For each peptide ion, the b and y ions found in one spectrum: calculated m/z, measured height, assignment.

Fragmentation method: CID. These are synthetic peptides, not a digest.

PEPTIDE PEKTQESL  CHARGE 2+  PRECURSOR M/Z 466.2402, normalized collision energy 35
132.102   2 <y1> / 219.134   41 <y2> / 227.103   35 <b2> / 292.656   4 <b5++> / 348.177   18 <y3> / 355.198   21 <b3> / 357.177   16 <b6++> / 400.693   100 <b7++>
456.245   9 <b4> / 476.235   1 <y4> / 577.283   10 <y5> / 584.304   23 <b5> / 705.378   88 <y6> / 713.346   56 <b6> / 800.378   18 <b7> / 834.420   42 <y7>

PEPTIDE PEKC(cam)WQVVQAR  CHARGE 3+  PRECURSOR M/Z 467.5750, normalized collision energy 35
175.119   8 <y1> / 187.611   6 <y3++> / 227.103   12 <b2> / 237.145   6 <y4++> / 246.156   12 <y2> / 258.118   2 <b4++> / 286.679   8 <y5++> / 351.157   15 <b5++>
355.198   8 <b3> / 374.215   48 <y3> / 415.187   21 <b6++> / 443.748   8 <y7++> / 473.283   62 <y4> / 514.255   15 <b8++> / 515.228   8 <b4> / 523.764   6 <y8++>
572.352   100 <y5> / 578.284   8 <b9++> / 587.811   69 <y9++> / 613.803   10 <b10++> / 652.332   33 <y10++> / 700.410   12 <y6> / 701.308   8 <b5> / 829.366   6 <b6>
928.435   4 <b7> / 1046.520   4 <y8>

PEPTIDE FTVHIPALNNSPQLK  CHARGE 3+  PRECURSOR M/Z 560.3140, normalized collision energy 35
249.123   5 <b2> / 260.197   5 <y2> / 343.695   5 <y6++> / 348.192   2 <b3> / 383.716   18 <b7++> / 400.717   36 <y7++> / 440.258   45 <b8++> / 457.259   18 <y8++>
485.251   80 <b4> / 497.279   52 <b9++> / 541.304   32 <y10++> / 554.301   5 <b10++> / 572.340   59 <y5> / 598.335   100 <b5> / 666.375   5 <y12++> / 686.383   57 <y6>
710.373   9 <b13++> / 715.909   16 <y13++> / 766.425   66 <b7> / 800.426   43 <y7> / 879.509   50 <b8> / 993.552   9 <b9>

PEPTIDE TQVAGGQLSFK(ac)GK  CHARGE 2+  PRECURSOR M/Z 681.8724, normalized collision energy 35
204.134   5 <y2> / 230.114   36 <b2> / 329.182   33 <b3> / 374.240   25 <y3> / 400.219   19 <b4> / 425.245   1 <y7++> / 453.756   4 <y8++> / 457.241   8 <b5>
482.267   3 <y9++> / 514.262   6 <b6> / 517.785   6 <y10++> / 521.308   26 <y4> / 567.319   29 <y11++> / 580.309   2 <b11++> / 608.340   45 <y5> / 608.820   8 <b12++>
631.349   6 <y12++> / 642.321   11 <b7> / 721.424   27 <y6> / 755.405   20 <b8> / 842.437   13 <b9> / 849.483   13 <y7> / 906.504   27 <y8> / 963.526   92 <y9>
989.505   17 <b10> / 1034.563   100 <y10> / 1133.631   80 <y11> / 1159.611   27 <b11> / 1216.632   9 <b12>

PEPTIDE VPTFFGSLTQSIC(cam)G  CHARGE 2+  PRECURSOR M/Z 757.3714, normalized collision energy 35
236.070   26 <y2> / 298.176   3 <b3> / 349.154   4 <y3> / 436.186   7 <y4> / 445.245   7 <b4> / 564.245   11 <y5> / 592.313   14 <b5> / 649.334   6 <b6>
665.292   20 <y6> / 736.366   11 <b7> / 778.376   1 <y7> / 849.451   19 <b8> / 865.408   2 <y8> / 922.430   5 <y9> / 950.498   12 <b9> / 1069.498   16 <y10>
1078.557   21 <b10> / 1165.589   8 <b11> / 1216.567   4 <y11> / 1278.673   100 <b12>